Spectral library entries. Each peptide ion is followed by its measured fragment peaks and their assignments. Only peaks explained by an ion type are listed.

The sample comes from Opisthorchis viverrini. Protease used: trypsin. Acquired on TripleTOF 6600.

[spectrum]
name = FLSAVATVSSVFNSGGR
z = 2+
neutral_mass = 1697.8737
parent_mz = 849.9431
120.082 | 189 (immonium F); 233.163 | 339 (a2); 258.145 | 160 (int(SAV)); 261.162 | 206 (b2); 401.220 | 166 (b4-H2O); 419.230 | 304 (b4);
637.299 | 397 (y6); 676.344 | 167 (y14^2); 736.379 | 189 (y7); 771.435 | 252 (b8-H2O); 789.447 | 137 (b8); 823.390 | 275 (y8);
910.450 | 999 (y9); 1009.511 | 422 (y10); 1110.540 | 602 (y11); 1163.568 | 300 (y12-H2O); 1181.602 | 745 (y12); 1280.654 | 549 (y13);
1438.714 | 516 (y15)
Chance of being right: 0.99

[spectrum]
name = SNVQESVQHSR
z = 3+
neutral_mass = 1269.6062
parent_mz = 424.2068
174.086 | 75 (a2); 185.055 | 88 (b2-NH3); 202.081 | 428 (b2); 228.134 | 37 (int(VQ)); 273.152 | 38 (a3); 301.153 | 151 (b3);
418.201 | 35 (p-H2O^3); 418.532 | 218 (p-NH3^3); 476.728 | 97 (y8-H2O^2); 527.258 | 63 (y4); 713.370 | 110 (y6); 824.394 | 163 (y7-H2O);
842.412 | 493 (y7); 953.444 | 411 (y8-NH3); 970.465 | 510 (y8); 1069.534 | 999 (y9); 1166.533 | 78 (y10-NH3); 1183.579 | 104 (y10)
Chance of being right: 0.99